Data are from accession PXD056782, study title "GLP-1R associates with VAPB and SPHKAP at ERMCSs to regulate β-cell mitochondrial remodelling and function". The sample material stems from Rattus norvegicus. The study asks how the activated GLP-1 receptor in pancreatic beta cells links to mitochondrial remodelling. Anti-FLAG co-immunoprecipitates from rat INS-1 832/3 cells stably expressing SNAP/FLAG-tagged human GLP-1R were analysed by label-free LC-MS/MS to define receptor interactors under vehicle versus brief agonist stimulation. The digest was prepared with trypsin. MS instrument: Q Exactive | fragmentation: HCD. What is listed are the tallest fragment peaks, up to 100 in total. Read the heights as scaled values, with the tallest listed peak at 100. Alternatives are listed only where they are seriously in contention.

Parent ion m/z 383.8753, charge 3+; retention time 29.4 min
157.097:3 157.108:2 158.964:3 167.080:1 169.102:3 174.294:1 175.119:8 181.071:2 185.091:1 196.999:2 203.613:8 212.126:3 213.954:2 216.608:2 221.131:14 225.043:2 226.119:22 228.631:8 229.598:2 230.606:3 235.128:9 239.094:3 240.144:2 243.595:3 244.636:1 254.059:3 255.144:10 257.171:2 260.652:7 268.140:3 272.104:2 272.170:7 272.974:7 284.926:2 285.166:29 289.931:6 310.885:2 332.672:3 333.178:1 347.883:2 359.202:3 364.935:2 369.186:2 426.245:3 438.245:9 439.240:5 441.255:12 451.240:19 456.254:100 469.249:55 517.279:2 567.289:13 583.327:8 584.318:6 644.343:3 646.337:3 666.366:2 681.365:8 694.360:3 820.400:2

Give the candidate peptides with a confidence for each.
- RQPSPQPSPR - high, 99%

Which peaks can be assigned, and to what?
{"175.12": "y1", "272.17": "y2", "359.20": "y3", "456.25": "y4", "228.63": "y4²⁺", "584.32": "y5", "681.37": "y6", "285.17": "b2", "469.25": "b4", "235.13": "b4²⁺", "694.36": "b6", "157.11": "y1-H2O", "255.14": "y2-NH3", "438.25": "y4-H2O", "567.29": "y5-NH3", "332.67": "y6-NH3²⁺", "268.14": "b2-NH3", "451.24": "b4-H2O", "257.17": "a2", "441.26": "a4", "666.37": "a6", "157.10": "PS-CO internal", "167.08": "PS-H2O internal", "185.09": "PS internal", "226.12": "QP internal"}

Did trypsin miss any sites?
1 missed: after R1.

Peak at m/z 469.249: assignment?
m/z: 469.249 | Ion: b4 | Description: the first 4 residues (RQPS), charge 1+

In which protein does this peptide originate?
Serine/arginine repetitive matrix 2 (Srrm2, A0A8I6A2Y2), residues 2656 to 2665 (not unique: other genes encoding it, 1).